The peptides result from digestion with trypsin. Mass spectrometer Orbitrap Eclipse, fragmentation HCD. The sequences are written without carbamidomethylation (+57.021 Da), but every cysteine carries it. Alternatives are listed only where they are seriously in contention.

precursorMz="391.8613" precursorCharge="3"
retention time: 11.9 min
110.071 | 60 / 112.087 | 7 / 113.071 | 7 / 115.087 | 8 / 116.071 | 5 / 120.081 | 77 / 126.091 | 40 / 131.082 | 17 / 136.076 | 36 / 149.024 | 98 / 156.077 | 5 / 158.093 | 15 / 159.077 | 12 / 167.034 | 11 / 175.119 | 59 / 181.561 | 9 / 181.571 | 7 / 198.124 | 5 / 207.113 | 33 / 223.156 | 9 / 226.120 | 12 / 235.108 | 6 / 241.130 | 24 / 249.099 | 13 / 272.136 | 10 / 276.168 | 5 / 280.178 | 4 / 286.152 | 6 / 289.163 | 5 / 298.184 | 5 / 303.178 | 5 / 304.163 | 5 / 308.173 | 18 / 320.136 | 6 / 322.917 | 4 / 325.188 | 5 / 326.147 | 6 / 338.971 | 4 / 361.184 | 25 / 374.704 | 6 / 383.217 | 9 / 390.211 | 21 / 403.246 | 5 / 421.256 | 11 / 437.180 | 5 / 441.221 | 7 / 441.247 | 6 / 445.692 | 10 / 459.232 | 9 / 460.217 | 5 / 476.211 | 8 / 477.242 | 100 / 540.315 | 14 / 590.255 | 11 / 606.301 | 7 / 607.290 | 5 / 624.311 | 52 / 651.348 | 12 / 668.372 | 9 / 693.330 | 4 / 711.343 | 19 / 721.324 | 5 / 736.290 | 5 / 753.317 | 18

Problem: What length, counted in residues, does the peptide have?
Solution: Residues: 9.

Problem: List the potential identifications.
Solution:
* LK(ac)HYNDGER (95%)
* (ac)-LKHYNDGER (5%)
The peaks do not settle the modification site.

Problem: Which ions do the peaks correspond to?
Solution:
110.071	immonium H
175.119	y1
126.091	immonium K(ac)-NH3
136.076	immonium Y
361.184	y3
753.317	y6
158.093	y1-NH3
421.256	b3
590.255	y5
445.692	y7++
476.211	y4
112.087	immonium R-NH3
286.152	y2-H2O
403.246	b3-H2O
304.163	y2
736.290	y6-NH3
437.180	y7-NH3++

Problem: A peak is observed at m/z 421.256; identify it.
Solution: You are looking at b3 at m/z 421.256, which corresponds to the first 3 residues (LKH), charge 1+.